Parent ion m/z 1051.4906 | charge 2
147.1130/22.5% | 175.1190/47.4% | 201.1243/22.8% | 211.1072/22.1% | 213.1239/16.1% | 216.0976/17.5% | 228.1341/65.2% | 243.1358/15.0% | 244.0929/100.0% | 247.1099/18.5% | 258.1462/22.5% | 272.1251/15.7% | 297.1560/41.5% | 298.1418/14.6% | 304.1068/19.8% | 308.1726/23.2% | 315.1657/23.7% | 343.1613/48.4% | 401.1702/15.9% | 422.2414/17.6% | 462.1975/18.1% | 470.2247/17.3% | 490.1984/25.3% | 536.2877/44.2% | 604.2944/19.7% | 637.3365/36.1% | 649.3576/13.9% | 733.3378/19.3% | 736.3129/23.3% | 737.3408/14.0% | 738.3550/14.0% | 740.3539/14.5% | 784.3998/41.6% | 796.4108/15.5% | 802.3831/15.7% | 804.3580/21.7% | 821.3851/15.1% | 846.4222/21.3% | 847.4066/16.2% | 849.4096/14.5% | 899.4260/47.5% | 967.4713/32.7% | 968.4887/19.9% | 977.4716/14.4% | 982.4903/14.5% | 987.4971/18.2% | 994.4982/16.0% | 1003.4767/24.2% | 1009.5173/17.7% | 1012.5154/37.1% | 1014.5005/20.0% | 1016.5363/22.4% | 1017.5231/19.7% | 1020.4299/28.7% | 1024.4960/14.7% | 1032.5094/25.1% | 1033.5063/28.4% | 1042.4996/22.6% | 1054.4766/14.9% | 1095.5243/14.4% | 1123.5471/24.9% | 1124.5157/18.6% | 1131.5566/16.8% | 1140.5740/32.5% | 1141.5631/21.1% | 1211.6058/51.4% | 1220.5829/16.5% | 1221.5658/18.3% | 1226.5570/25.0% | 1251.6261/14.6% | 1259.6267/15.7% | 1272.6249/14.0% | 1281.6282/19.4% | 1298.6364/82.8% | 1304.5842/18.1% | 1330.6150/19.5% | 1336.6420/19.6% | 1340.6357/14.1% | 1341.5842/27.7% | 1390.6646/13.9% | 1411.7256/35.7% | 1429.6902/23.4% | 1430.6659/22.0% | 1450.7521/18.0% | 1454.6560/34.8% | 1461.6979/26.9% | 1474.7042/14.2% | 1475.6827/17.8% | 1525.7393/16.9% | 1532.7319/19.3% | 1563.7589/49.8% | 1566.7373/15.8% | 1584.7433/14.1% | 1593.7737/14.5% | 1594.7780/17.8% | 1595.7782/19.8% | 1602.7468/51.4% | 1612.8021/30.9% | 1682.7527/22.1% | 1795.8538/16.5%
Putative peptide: DQVM(+15.99)SNLSAQLDFTNFQK (prob. 0.90)
Modified residues: oxidation on M4 | Elemental formula: C90H140N24O32S | Monoisotopic mass: 2100.9786 Da | Precursor mass error: -5.7 ppm | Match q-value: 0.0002 | Observed mass: 2100.967 Da | Order not fixed by the main ion series: D1-Q2, S5-N6, F16-Q17
Fragment matches:
* 147.11 = y1
* 216.10 = a2
* 244.09 = b2
* 258.15 = y2-NH3
* 315.17 = a3
* 343.16 = b3
* 422.24 = y3
* 490.20 = b4
* 536.29 = y4
* 637.34 = y5
* 784.40 = y6
* 804.36 = b7
* 899.43 = y7
* 994.50 = y8-H2O
* 1012.52 = y8
* 1042.50 = parent-H2O^2
* 1123.55 = y9-NH3
* 1140.57 = y9
* 1211.61 = y10
* 1281.63 = y11-NH3
* 1298.64 = y11
* 1411.73 = y12
* 1566.74 = b14
* 1594.78 = y14-H2O
* 1595.78 = y14-NH3
* 1612.80 = y14

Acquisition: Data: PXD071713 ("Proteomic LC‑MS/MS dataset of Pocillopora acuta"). Species sampled: Pocillopora acuta. Experimental condition: material: whole larvae (pool of 10); time: stage 4 settler. Digestion enzyme: trypsin. Acquired on Q Exactive HF with HCD.